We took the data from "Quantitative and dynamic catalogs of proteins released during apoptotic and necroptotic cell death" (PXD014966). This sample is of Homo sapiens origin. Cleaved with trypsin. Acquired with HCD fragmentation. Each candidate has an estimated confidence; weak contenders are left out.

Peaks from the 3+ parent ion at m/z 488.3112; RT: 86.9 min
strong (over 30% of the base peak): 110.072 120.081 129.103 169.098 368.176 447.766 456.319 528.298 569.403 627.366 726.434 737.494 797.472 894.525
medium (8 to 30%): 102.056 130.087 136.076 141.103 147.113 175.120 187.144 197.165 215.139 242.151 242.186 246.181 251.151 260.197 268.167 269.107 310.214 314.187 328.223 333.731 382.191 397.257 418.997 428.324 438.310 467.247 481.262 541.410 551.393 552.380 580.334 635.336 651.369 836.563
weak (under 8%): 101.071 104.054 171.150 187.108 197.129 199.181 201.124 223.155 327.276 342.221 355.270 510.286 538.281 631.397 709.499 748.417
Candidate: KLTLLPAVVMHLK [99%]
Modifications: none | Calculated monoisotopic mass: 1461.9105 Da | Explained intensity: 83% | Backbone bonds with an ion: 10 of 12 | Protein match: Protein IWS1 homolog (IWS1, Q96ST2) | Residues: 587-599 | Measured neutral mass: 1461.912 Da | Residues whose order the peaks leave open: K1-L2, T3-L4
Peak identities:
569.40	b5
627.37	y5
726.43	y6
129.10	y1-H2O
528.30	y4
737.49	b7
456.32	b4
797.47	y7
894.53	y8
447.77	y8++
169.10	int. PA
110.07	H immonium
368.18	int. VMH
397.26	y3
141.10	int. PA-CO
251.15	int. HL
147.11	y1
215.14	int. LT
260.20	y2
269.11	int. MH
541.41	a5
310.21	int. LTL-H2O
382.19	int. MHL
635.34	int. PAVVMH
242.19	b2
481.26	int. VMHL
551.39	b5-H2O
187.14	int. LT-CO
836.56	b8
268.17	int. PAV
130.09	y1-NH3
328.22	int. LTL
333.73	b6++
428.32	a4
467.25	int. VVMH
314.19	y5++
438.31	b4-H2O
552.38	b5-NH3
104.05	M immonium
197.13	int. LT-H2O
223.16	int. HL-CO
510.29	y4-H2O
709.50	a7